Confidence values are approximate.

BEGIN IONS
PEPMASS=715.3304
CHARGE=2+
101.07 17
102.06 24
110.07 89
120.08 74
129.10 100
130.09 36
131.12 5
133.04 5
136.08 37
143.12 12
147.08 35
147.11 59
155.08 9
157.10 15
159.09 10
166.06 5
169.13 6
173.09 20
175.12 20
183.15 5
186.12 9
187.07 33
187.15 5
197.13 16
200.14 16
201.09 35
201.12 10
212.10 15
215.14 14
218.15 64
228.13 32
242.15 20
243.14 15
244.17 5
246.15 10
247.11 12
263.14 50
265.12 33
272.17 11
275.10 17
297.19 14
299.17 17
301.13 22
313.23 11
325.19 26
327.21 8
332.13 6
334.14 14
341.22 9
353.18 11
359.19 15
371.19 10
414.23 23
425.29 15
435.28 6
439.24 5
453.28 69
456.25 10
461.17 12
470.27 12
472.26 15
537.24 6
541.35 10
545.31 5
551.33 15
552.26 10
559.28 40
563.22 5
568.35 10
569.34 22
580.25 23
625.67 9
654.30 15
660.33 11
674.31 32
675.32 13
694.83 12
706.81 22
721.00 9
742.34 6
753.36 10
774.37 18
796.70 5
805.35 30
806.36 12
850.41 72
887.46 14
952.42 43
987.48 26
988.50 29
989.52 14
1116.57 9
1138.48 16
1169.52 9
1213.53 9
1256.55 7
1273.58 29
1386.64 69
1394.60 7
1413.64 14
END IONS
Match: (carb)-LNGDHPVC(cam)FEAK (high)
Elemental formula: C61H92N18O20S
Calculated monoisotopic mass: 1428.6456 Da
Backbone bonds with an ion: 7 of 11
Protein: Uncharacterized protein (NEMVEDRAFT_v1g208719, A7S971)
Protein's organism: Nematostella vectensis
Observed mass: 1428.646 Da
Residues whose order the peaks leave open: N2-D4, C8-E10
Peak labels: Imm-E 102.06, Imm-H 110.07, Imm-F 120.08, a1 129.10, y1-NH3 130.09, Imm-C(cam) 133.04, y1 147.11, b1 157.10, y2-H2O 200.14, y2-NH3 201.12, y2 218.15, a5 552.26, b5-NH3 563.22, b5 580.25, y5 654.30, precursor-NH3^2 706.81, y6 753.36, y7 850.41, y8 987.48, y11-NH3 1256.55, y11 1273.58

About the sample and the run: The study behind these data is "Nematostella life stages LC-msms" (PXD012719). Taxon: Nematostella vectensis. Protein digestion was performed with trypsin. What were the spectra measured on? Q Exactive. Fragment peaks have been charge-reduced to 1+ wherever their charge could be determined.